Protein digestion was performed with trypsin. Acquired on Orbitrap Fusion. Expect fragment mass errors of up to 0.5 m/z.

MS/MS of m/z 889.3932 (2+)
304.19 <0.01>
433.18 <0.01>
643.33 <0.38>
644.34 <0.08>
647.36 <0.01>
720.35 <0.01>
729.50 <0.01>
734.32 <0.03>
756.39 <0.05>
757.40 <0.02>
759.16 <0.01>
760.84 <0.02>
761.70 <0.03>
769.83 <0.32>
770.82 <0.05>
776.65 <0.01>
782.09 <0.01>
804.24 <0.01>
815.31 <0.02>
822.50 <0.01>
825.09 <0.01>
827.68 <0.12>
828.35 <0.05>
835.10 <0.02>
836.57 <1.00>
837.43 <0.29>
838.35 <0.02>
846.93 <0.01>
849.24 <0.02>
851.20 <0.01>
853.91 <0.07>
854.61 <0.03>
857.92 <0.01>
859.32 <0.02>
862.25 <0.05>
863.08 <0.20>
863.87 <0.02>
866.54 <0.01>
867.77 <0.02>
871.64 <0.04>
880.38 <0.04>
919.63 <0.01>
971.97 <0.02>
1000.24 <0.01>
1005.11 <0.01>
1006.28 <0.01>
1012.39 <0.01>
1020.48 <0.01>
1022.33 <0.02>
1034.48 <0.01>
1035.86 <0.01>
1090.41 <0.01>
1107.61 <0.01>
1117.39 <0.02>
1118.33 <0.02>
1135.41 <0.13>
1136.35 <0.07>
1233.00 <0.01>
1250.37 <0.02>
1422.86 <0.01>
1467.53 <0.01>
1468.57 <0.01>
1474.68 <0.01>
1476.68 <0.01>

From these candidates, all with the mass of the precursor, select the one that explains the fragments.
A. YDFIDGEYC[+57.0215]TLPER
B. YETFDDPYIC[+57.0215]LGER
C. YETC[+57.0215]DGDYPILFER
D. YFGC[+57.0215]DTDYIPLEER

Chosen: D (YFGC[+57.0215]DTDYIPLEER). Ion types: b and y; matched: 2 for A, 3 for B, 2 for C and 13 for D.

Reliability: very high, 99%
Ion assignments: 643.33 y_5; 756.39 y_6; 734.32 y_12++; 1022.33 b_8; 1135.41 b_9; 1117.39 b_9-H2O; 880.38 precursor-H2O++; 644.34 y_5 iso1; 757.40 y_6 iso1; 1118.33 b_9-H2O iso1; 1136.35 b_9 iso1